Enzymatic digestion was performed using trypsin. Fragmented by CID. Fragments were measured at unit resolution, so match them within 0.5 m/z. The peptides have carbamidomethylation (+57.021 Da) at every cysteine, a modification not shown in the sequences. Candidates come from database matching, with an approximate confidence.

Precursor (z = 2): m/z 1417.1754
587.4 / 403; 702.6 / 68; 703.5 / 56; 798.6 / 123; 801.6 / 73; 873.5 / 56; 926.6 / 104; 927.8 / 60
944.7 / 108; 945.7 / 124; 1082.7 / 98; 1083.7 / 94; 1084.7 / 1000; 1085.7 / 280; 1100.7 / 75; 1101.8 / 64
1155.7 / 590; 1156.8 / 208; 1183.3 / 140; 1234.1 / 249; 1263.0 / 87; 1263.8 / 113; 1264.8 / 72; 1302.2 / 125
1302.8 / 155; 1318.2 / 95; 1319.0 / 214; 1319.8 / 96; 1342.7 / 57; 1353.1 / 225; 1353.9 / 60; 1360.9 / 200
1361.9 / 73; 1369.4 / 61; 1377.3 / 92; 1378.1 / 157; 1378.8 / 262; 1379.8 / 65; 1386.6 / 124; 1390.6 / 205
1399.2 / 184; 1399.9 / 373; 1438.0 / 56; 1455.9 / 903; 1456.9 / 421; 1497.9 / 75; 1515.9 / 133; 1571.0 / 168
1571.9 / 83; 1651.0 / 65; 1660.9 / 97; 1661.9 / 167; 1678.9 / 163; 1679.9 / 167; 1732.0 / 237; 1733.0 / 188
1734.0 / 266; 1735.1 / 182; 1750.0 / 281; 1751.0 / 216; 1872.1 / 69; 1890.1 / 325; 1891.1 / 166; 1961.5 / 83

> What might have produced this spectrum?
ETHTSFLGAGVYDHYAPSVVDAMISR[+10.0083] (99%)

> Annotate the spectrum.
| m/z | ion |
|---|---|
| 587.4 | y5 |
| 702.6 | y6 |
| 703.5 | b6 |
| 798.6 | b7-H2O |
| 801.6 | y7 |
| 873.5 | b8 |
| 926.6 | b9-H2O |
| 944.7 | b9 |
| 945.7 | y17^2 |
| 1082.7 | b11-H2O |
| 1084.7 | y10 |
| 1085.7 | y10 isotope |
| 1100.7 | b11 |
| 1101.8 | b11 isotope |
| 1155.7 | y11 |
| 1156.8 | y11 isotope |
| 1183.3 | y22^2 |
| 1234.1 | y23^2 |
| 1263.8 | b12 |
| 1264.8 | b12 isotope |
| 1302.2 | y24^2 |
| 1319.0 | y12 |
| 1353.1 | y25^2 |
| 1378.8 | b13 |
| 1379.8 | b13 isotope |
| 1438.0 | y13-H2O |
| 1455.9 | y13 |
| 1456.9 | y13 isotope |
| 1497.9 | b14-H2O |
| 1515.9 | b14 |
| 1571.0 | y14 |
| 1571.9 | y14 isotope |
| 1651.0 | a15 |
| 1660.9 | b15-H2O |
| 1678.9 | b15 |
| 1679.9 | b15 isotope |
| 1732.0 | b16-H2O |
| 1733.0 | b16-H2O isotope |
| 1734.0 | y15 |
| 1735.1 | y15 isotope |
| 1750.0 | b16 |
| 1751.0 | b16 isotope |
| 1872.1 | y17-H2O |
| 1890.1 | y17 |
| 1891.1 | y17 isotope |

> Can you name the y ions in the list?
y5, y6, y7, y10, y11, y12, y13, y14, y15, y17, y22, y23, y24 and y25.

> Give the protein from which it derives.
Probable glycine dehydrogenase (decarboxylating) subunit 1 (gcvPA, P64217), residues 68 to 93.

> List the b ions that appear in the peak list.
b6, b8, b9, b11, b12, b13, b14, b15 and b16.